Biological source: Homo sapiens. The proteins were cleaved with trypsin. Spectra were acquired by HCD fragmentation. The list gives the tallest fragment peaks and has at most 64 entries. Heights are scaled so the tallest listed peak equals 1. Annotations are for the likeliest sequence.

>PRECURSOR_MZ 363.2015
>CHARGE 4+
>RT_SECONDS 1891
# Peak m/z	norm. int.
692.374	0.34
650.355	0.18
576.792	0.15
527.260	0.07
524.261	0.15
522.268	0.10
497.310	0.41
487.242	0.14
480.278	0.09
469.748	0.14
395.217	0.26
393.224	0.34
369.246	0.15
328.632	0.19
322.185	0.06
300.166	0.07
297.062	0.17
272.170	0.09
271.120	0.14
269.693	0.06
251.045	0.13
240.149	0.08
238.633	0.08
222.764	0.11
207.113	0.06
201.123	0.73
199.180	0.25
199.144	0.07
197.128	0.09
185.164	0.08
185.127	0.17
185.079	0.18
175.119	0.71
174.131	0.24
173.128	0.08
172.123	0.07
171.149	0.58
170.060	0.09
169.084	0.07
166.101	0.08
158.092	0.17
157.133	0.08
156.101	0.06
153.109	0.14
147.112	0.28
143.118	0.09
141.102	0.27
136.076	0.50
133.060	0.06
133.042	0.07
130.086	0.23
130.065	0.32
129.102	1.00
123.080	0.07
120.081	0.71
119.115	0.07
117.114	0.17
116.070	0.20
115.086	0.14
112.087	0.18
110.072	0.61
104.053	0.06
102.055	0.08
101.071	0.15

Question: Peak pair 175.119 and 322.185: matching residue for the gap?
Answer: Measured gap 147.066 versus residue mass 147.068: a match to phenylalanine (F).

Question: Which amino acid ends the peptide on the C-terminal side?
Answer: Arginine, symbol R.

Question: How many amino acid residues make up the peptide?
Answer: The peptide has 12 residues.

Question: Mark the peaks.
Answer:
102.055 imm(E)
112.087 imm(R-NH3)
120.081 imm(F)
133.042 imm(C(cam))
158.092 y1-NH3+
171.149 a2+
175.119 y1+
199.144 b2+
322.185 y2+
393.224 y3+
469.748 y7++
522.268 y4+
527.260 y8++
576.792 y9++
650.355 y5+

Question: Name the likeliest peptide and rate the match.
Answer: VVVVDC[+57.0215]KKEAFR 99%